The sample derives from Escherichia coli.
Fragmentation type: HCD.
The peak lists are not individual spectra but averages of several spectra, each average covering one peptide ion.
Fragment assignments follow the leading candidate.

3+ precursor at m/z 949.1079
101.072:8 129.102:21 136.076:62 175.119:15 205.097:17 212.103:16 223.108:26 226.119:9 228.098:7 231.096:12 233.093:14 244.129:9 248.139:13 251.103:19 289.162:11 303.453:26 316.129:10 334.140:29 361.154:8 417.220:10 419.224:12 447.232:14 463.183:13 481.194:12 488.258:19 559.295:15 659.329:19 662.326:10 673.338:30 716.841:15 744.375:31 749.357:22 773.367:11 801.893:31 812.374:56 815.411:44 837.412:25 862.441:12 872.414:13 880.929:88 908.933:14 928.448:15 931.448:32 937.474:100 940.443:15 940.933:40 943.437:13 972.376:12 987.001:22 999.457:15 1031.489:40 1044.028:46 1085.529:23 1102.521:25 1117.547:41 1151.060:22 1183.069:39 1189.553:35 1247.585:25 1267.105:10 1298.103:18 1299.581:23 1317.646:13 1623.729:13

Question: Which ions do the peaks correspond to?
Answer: y(1) (175.119), y(2) (289.162), y(3) (417.220), y(4) (488.258), y(5) (559.295), y(6) (673.338), y(7) (744.375), y(8) (815.411), y(10) (1031.489), y(11) (1102.521), y(12) (1189.553), y(13) (1317.646), y(13)^2+ (659.329), y(14)^2+ (716.841), y(16)^2+ (801.893), y(17)^2+ (837.412), y(18)^2+ (880.929), y(19)^2+ (937.474), y(20)^2+ (987.001), y(21)^2+ (1044.028), y(22)^2+ (1117.547), y(23)^2+ (1183.069), y(24)^2+ (1247.585), y(25)^2+ (1298.103), b(2) (251.103), b(4) (481.194), b(8) (972.376), y(23)-CH4SO^2+ (1151.060), b(2)-H2O (233.093), b(3)-H2O (334.140), b(4)-H2O (463.183), a(2) (223.108), p-NH3^3+ (943.437), internal-TE (231.096), internal-DK (244.129), internal-M[+15.9949]NV (361.154), imm(Q) (101.072), imm(Y) (136.076)

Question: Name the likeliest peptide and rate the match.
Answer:
* YSTEMM[+15.9949]NVISAGLDKSATDAANAAQNR, 0.95

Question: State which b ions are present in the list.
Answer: b2, b4 and b8.

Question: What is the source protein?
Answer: Outer membrane protein assembly factor BamC (bamC, P0A903), residues 197 to 223.

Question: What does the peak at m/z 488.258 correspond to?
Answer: The signal at m/z 488.258 corresponds to y(4), namely the last 4 residues (AQNR), charge 1+.